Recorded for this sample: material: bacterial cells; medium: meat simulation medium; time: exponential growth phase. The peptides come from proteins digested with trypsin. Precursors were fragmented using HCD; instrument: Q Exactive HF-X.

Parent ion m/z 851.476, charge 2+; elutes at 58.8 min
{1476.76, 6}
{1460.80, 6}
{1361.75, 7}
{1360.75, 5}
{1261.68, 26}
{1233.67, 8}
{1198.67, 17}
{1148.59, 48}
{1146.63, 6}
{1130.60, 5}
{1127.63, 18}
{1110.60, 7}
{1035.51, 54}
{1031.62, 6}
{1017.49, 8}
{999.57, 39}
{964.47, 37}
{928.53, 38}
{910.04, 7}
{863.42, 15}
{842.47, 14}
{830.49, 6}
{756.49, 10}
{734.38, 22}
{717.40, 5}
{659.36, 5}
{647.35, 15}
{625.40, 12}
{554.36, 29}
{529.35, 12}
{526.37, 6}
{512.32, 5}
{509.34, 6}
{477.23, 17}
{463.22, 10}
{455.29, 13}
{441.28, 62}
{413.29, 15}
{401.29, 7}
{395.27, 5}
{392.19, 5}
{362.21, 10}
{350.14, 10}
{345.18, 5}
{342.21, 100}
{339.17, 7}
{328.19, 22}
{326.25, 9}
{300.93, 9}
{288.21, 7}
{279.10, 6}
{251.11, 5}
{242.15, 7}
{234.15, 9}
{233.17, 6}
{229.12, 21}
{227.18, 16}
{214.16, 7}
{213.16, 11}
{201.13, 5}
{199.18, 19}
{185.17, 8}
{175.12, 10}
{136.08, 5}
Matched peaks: 234.15 (y2); 362.21 (y3); 647.35 (y6); 734.38 (y7); 863.42 (y8); 964.47 (y9); 1035.51 (y10); 1148.59 (y11); 1261.68 (y12); 1360.75 (y13); 229.12 (b2); 342.21 (b3); 441.28 (b4); 554.36 (b5); 345.18 (y3-NH3); 1017.49 (y10-H2O); 201.13 (a2); 842.47 (prec-H2O 2+); 185.17 (internal-LV-CO); 213.16 (internal-LV); 326.25 (internal-LVI); 328.19 (internal-DLV); 1361.75 (y13 M+1)
Putative peptide: IDLVILATESGIDQSK
Confidence in the match: 99%
Elemental formula: C74H128N18O27; Theoretical neutral mass: 1700.9196 Da; Explained intensity: 57%; Protein match: Hydroxymethylglutaryl-CoA synthase (RAK27_11100, A0AAW9K688); Protein positions: 71-86; Protein's organism: Carnobacterium maltaromaticum
Probable co-eluting peptide: LLDYAQAGDNIGALLR (2+, m/z 851.97): 175.12 (y1); 227.18 (b2); 288.21 (y2); 401.29 (y3); 529.35 (y5); 756.49 (y7); 928.53 (y9); 999.57 (y10); 1127.63 (y11); 1198.67 (y12); 1476.76 (y14)